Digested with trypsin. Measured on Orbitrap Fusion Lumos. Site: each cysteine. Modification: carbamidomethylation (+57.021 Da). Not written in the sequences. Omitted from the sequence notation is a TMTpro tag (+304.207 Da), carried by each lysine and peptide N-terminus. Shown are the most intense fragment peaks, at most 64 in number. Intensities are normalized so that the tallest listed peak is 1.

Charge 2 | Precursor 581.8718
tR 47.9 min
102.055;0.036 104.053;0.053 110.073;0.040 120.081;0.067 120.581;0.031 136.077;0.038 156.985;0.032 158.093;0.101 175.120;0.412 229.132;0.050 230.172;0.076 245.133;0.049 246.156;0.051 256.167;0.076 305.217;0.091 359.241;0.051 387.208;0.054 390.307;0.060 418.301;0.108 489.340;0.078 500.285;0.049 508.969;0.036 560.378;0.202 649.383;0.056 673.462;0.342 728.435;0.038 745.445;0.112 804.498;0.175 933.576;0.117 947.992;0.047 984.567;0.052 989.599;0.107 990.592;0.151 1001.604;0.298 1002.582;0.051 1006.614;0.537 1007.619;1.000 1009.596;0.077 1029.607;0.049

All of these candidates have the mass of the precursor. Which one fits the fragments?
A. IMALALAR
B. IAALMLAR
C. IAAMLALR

IAALMLAR (B). Matched b and y ion counts: 6 for A, 9 for B and 7 for C.

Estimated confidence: confident, 99%
Peak identities: y1 (175.12); y2 (246.16); y3 (359.24); y7 (745.45); b1 (418.30); b2 (489.34); b3 (560.38); b4 (673.46); b5 (804.50); y1-NH3 (158.09); y2-NH3 (229.13); a1 (390.31); int AAL (256.17); int AALM (387.21); imm M (104.05); tag ion (305.22)